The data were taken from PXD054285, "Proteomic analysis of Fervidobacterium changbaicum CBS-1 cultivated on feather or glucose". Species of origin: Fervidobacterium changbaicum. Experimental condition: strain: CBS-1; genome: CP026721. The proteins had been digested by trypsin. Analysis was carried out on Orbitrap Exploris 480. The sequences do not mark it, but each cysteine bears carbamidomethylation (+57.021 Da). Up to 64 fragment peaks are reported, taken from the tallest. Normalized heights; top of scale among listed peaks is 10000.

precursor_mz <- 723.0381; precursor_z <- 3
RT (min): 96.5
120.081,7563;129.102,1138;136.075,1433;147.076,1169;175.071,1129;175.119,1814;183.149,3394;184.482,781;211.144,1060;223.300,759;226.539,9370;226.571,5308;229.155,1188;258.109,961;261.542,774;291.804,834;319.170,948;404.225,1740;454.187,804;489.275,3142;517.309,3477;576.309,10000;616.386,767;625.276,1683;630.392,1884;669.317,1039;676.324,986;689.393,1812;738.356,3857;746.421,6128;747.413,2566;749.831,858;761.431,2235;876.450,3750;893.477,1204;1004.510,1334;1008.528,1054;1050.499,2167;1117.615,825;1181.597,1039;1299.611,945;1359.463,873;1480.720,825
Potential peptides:
1) IDMGHALPSQLQDMIISAAR, confident
Monoisotopic mass: 2166.0925 Da; Mass error: -0.0 ppm; Bonds covered: 10 of 19; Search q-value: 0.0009; Protein match: Maltodextrin glycosyltransferase (CBS1_04655, A0ABX5QSK9); Protein positions: 386-405; Protein's organism: Fervidobacterium changbaicum
Identified fragments: 175.119 is y1, 404.225 is y4, 517.309 is y5, 630.392 is y6, 761.431 is y7, 876.450 is y8, 1004.510 is y9, 1117.615 is y10, 625.276 is b6, 738.356 is b7, 1050.499 is b10, 669.317 is int. PSQLQD